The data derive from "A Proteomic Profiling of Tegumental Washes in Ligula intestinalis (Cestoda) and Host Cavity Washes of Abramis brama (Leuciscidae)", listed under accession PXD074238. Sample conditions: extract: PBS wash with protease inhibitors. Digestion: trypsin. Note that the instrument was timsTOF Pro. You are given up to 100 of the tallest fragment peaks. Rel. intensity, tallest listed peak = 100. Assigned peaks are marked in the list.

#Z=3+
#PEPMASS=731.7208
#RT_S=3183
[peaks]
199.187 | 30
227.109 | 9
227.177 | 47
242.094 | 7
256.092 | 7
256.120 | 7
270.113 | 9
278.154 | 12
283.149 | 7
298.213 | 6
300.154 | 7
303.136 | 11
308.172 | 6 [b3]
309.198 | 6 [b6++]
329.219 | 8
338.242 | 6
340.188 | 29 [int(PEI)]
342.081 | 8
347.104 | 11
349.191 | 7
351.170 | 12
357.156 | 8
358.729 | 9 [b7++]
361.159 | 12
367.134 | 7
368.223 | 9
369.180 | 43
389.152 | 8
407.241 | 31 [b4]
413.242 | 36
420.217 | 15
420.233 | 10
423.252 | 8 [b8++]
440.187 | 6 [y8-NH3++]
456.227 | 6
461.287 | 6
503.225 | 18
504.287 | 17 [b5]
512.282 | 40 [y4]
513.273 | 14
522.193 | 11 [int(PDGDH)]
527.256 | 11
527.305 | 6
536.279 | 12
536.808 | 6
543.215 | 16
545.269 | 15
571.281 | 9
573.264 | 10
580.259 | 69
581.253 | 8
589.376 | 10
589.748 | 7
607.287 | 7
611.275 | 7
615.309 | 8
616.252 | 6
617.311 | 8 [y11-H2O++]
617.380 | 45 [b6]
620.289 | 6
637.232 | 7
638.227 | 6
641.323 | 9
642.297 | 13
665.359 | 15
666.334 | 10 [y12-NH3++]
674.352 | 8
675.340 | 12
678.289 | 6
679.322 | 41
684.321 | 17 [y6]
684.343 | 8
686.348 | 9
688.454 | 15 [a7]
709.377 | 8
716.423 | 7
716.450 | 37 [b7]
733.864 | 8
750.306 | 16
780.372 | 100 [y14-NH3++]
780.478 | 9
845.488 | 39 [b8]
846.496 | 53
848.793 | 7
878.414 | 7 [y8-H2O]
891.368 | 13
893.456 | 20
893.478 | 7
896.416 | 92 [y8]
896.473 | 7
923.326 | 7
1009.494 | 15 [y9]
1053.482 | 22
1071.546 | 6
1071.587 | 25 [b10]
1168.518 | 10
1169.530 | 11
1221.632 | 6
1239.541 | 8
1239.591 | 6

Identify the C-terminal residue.
Residue: lysine (K).

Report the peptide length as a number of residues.
20 amino acid residues.

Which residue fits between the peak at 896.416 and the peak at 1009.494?
Gap 113.078: leucine or isoleucine (L/I), residue mass 113.084.

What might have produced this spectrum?
HGIVPIVEPEILPDGDHDLK, 99%

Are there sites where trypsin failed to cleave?
None.

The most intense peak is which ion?
Ion y14-NH3++ is the peak at m/z 780.372: the last 14 residues (VEPEILPDGDHDLK), charge 2+ after loss of ammonia.

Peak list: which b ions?
b3, b4, b5, b6, b7, b8 and b10.